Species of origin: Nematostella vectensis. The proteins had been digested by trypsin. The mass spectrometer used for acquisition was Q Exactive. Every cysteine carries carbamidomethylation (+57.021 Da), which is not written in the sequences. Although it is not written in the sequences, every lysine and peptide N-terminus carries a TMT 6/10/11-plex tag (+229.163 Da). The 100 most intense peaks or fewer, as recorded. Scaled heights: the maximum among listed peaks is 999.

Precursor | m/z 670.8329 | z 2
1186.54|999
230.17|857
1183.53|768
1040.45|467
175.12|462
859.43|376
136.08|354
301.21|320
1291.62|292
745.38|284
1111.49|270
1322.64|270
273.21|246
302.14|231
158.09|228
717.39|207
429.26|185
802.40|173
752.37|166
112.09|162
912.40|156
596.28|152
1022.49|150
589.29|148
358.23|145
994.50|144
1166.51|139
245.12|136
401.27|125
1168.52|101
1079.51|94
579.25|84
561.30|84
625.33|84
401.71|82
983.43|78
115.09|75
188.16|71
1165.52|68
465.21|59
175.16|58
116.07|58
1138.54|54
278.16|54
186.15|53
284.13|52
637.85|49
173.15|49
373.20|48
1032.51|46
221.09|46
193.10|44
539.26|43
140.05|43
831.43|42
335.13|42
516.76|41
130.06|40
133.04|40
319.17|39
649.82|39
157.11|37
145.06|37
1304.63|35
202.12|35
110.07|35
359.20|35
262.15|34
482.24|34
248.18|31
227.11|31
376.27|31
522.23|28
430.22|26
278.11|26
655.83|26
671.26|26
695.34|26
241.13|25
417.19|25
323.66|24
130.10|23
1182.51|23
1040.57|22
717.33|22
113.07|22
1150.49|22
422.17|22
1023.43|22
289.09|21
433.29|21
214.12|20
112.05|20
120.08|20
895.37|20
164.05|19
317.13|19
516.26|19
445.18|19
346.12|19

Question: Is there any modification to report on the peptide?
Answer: Modifications to report: none.

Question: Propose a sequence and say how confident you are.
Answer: AGACGVGGYGSR (prob. 0.99)

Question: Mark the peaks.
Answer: 230.17 whole tag, 1040.45 y_11, 175.12 y_1, 859.43 b_8, 136.08 immonium Y, 301.21 b_1, 745.38 b_6, 273.21 a_1, 302.14 y_3-NH3, 158.09 y_1-NH3, 717.39 a_6, 429.26 b_3, 802.40 b_7, 752.37 y_8, 112.09 immonium R-NH3, 912.40 y_9, 596.28 y_6, 1022.49 b_9, 589.29 b_4, 358.23 b_2, 994.50 a_9, 245.12 y_2-NH3, 401.27 a_3, 1079.51 b_10, 579.25 y_6-NH3, 561.30 a_4, 983.43 y_10, 465.21 y_4-NH3, 221.09 GY internal, 193.10 GY-CO internal, 539.26 y_5, 831.43 a_8, 335.13 GGYG internal, 133.04 immonium C(cam), 319.17 y_3, 157.11 y_1-H2O, 145.06 GS internal, 262.15 y_2, 482.24 y_4, 522.23 y_5-NH3, 278.11 GGY internal, 695.34 y_7, 1023.43 y_11-NH3, 289.09 GAC internal, 214.12 GVG internal, 895.37 y_9-NH3, 317.13 CGV internal, 346.12 GACG internal

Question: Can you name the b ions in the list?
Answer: b1, b2, b3, b4, b6, b7, b8, b9 and b10.

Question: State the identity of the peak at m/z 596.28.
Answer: Peak m/z 596.28 -> y_6: the last 6 residues (GGYGSR), charge 1+.

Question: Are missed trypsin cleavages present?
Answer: Count: 0.